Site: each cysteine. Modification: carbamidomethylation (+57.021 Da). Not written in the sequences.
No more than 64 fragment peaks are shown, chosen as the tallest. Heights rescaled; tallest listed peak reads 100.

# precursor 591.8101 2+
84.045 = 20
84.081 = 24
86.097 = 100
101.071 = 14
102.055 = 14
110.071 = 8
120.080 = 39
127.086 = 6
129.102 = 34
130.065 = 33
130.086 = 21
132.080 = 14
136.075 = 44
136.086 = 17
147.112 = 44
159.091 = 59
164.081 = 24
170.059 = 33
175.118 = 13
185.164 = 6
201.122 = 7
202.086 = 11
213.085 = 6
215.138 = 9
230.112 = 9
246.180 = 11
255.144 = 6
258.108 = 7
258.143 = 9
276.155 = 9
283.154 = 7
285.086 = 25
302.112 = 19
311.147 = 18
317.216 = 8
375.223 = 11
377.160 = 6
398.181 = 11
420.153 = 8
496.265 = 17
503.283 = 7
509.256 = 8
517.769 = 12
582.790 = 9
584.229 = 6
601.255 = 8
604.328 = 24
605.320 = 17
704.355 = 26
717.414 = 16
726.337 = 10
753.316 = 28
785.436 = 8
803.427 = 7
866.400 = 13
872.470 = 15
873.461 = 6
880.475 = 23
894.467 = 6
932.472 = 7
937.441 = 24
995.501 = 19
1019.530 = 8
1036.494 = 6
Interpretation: [+26.0157]-HFSPEEIAVK
Match confidence: 65%
Neutral mass: 1181.606 Da
Ion assignments: 84.045 is Imm-E-H2O | 84.081 is Imm-K-NH3 | 86.097 is Imm-L/I | 102.055 is Imm-E | 110.071 is Imm-H | 120.080 is Imm-F | 129.102 is y1-H2O | 130.086 is y1-NH3 | 136.086 is a1 | 147.112 is y1 | 164.081 is b1 | 246.180 is y2 | 283.154 is a2 | 311.147 is b2 | 317.216 is y3 | 377.160 is b6++ | 398.181 is b3 | 753.316 is b6 | 785.436 is y7 | 866.400 is b7 | 872.470 is y8 | 937.441 is b8 | 1019.530 is y9 | 1036.494 is b9

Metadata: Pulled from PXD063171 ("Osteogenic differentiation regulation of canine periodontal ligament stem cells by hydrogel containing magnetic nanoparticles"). Species of origin: Canis lupus lupus. Recorded for this sample: material: periodontal ligament stem cells. The protease used was trypsin. MS used: Q Exactive.